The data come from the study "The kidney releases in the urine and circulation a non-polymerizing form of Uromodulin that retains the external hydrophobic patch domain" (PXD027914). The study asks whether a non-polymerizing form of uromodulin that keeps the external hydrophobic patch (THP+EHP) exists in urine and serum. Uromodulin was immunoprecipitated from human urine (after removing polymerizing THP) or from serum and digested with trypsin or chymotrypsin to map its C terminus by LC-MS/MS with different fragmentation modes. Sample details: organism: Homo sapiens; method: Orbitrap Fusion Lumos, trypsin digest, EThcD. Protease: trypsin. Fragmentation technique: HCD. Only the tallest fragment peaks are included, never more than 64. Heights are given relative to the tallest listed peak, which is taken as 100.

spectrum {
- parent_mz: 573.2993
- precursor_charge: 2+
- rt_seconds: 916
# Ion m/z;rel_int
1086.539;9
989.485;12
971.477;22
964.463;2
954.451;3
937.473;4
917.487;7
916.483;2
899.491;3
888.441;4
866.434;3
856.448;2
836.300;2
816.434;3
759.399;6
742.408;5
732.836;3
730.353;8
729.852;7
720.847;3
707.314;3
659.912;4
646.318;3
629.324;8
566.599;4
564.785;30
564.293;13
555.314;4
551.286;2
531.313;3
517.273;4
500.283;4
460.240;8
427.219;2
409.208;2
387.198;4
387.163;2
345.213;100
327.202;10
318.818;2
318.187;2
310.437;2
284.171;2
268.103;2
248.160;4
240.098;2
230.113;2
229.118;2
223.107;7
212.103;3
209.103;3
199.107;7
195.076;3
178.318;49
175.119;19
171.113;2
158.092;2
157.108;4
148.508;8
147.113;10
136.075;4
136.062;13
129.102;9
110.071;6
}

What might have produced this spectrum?
1. RTEIELNDR - 0.99

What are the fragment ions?
y1 = 175.119, y4 = 517.273, y5 = 646.318, y6 = 759.399, y7 = 888.441, y8 = 989.485, b3 = 387.198, b4 = 500.283, b5 = 629.324, b6 = 742.408, b7 = 856.448, b8 = 971.477, y1-H2O = 157.108, y1-NH3 = 158.092, y3-NH3 = 387.163, b8-NH3 = 954.451, parent-H2O 2+ = 564.293, parent-NH3 2+ = 564.785

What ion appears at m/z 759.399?
m/z 759.399 is assigned as y6, that is, the last 6 residues (IELNDR), charge 1+.